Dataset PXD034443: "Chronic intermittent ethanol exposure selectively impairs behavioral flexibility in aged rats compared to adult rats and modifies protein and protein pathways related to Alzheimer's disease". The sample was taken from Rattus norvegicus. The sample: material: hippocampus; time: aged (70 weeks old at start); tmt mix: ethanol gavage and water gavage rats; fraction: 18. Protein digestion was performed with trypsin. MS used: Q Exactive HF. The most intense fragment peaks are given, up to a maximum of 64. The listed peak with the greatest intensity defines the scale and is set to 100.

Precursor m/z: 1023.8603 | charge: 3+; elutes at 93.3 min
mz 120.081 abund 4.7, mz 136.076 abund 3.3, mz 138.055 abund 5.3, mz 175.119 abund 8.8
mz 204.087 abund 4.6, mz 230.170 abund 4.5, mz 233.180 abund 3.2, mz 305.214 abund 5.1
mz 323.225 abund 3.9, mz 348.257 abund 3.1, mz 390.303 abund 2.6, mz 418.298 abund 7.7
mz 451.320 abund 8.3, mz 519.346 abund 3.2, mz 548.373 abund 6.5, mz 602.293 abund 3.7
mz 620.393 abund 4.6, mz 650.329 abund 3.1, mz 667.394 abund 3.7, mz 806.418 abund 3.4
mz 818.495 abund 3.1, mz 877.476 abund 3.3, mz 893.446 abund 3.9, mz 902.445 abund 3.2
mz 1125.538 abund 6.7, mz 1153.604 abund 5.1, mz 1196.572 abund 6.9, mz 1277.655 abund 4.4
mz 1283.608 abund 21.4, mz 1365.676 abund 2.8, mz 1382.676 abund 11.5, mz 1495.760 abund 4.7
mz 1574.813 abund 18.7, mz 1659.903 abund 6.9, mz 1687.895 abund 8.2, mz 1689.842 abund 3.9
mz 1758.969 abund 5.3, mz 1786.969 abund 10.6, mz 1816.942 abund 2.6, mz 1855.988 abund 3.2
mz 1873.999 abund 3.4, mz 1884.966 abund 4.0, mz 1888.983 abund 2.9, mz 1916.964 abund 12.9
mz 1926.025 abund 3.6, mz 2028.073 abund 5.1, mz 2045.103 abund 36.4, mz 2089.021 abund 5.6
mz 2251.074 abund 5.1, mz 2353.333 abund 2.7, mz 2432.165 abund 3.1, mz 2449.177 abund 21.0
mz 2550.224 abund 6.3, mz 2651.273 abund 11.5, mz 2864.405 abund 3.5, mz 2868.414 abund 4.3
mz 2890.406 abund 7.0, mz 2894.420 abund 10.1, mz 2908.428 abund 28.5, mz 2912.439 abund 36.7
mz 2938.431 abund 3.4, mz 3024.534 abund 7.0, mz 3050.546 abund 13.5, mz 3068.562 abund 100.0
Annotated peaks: 175.12 y(1) +R, 650.33 y(5), 806.42 y(7) +GV, 893.45 y(8) +S, 1125.54 y(10) +TM, 1196.57 y(11) +A, 1283.61 y(12) +S, 1382.68 y(13) +V, 1495.76 y(14) +L, 1689.84 y(15) +H(cam), 902.45 y(16)^2+ +N, 1916.96 y(17) +L, 2089.02 y(19) +GD, 418.30 b(1) +(tmtpro)-L, 519.35 b(2) +T, 620.39 b(3) +T, 818.50 b(5) +PT, 1153.60 b(8) +YGD, 1574.81 b(11) +LNH(cam), 1687.90 b(12) +L, 1786.97 b(13) +V, 1874.00 b(14) +S, 2432.17 y(22)-H2O, 1855.99 b(14)-H2O, 2028.07 b(16)-H2O, 390.30 a(1), 1659.90 a(12), 1758.97 a(13), 136.08 imm. Y, 305.21 intact tag
ID: (tmtpro)-LTTPTYGDLNH(cam)LVSATMSGVTTC(cam)LR
Posterior probability: 0.90
Close rivals: none in contention
Modifications: a TMTpro tag on the N-terminus, carbamidomethylation on H11 and carbamidomethylation on C23
Molecular formula: C125[13C]7H218N34[15N]2O43S2
Calculated monoisotopic mass: 3068.5595 Da
Precursor error: -0.2 ppm
Share of listed intensity explained: 34%
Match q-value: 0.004
Observed mass: 3068.559 Da
Order taken from the database: P4-T5, G7-D8, T16-M17, G19-V20, T21-L24